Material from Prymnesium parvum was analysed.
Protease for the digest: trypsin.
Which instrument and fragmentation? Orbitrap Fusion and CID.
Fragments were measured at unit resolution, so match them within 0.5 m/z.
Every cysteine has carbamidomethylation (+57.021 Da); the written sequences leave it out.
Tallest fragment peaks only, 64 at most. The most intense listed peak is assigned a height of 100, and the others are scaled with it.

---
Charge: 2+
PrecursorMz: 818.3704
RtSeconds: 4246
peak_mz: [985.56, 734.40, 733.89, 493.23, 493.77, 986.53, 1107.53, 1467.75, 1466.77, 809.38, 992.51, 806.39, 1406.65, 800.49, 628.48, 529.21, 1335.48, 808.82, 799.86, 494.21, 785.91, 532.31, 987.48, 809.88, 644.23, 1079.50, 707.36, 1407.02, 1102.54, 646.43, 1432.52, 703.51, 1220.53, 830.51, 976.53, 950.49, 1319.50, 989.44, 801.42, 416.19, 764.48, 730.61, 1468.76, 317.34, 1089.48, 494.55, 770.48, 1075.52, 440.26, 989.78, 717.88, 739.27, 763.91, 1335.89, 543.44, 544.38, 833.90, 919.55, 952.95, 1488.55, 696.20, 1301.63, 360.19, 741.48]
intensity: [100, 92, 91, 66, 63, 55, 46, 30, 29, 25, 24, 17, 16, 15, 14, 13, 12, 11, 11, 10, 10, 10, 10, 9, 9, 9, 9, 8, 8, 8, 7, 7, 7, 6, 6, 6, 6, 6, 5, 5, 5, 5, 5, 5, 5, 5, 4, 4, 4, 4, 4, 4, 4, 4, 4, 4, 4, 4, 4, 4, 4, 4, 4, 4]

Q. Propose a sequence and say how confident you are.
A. TQADIDWCNSQLGK (99%)

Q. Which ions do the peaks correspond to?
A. 317.34 y3; 416.19 b4; 529.21 b5; 532.31 y5; 644.23 b6; 646.43 y6; 806.39 y7; 809.38 prec-H2O++; 830.51 b7; 992.51 y8; 1089.48 y9-H2O; 1107.53 y9; 1220.53 y10; 1301.63 b11-H2O; 1319.50 b11; 1335.48 y11; 1406.65 y12; 1432.52 b12

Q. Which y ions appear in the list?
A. y3, y5, y6, y7, y8, y9, y10, y11 and y12.